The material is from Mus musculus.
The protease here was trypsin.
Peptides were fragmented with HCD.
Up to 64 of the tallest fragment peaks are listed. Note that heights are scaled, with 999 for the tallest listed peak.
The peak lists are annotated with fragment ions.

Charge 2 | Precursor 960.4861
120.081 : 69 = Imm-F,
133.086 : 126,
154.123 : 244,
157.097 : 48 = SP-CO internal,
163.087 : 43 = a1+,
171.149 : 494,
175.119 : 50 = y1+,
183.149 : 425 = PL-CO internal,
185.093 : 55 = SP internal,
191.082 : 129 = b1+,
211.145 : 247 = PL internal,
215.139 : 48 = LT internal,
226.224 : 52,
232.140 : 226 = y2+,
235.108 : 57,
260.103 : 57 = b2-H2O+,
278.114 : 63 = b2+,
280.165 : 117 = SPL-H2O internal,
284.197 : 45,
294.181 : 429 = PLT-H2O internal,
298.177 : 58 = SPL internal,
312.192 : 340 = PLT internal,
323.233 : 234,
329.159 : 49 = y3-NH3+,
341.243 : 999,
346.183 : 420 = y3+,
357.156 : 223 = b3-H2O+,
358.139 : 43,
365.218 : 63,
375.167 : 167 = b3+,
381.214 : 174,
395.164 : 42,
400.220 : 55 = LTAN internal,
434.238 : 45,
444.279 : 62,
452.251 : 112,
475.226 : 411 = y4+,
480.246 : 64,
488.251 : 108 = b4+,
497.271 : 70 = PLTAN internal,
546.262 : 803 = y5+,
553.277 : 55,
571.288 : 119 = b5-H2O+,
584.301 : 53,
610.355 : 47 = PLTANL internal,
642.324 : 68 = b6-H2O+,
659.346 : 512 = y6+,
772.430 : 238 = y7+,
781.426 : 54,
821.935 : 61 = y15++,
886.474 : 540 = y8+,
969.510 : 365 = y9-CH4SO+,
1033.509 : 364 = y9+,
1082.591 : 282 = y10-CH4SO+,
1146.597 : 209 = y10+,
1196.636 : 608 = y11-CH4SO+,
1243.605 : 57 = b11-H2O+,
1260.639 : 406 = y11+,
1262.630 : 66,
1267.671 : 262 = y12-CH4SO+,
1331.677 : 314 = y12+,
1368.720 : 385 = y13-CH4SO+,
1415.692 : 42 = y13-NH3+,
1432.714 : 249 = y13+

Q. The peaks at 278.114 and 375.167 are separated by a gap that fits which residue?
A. Spacing 97.053 -> proline (P), residue mass 97.053.

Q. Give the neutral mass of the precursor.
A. Result 1918.958 Da; calc: (m/z − 1.00728) × 2.

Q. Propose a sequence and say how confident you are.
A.
1) (carb)-FSPLTANLM(ox)NLLAENGR | 90%

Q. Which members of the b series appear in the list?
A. b1, b2, b3 and b4.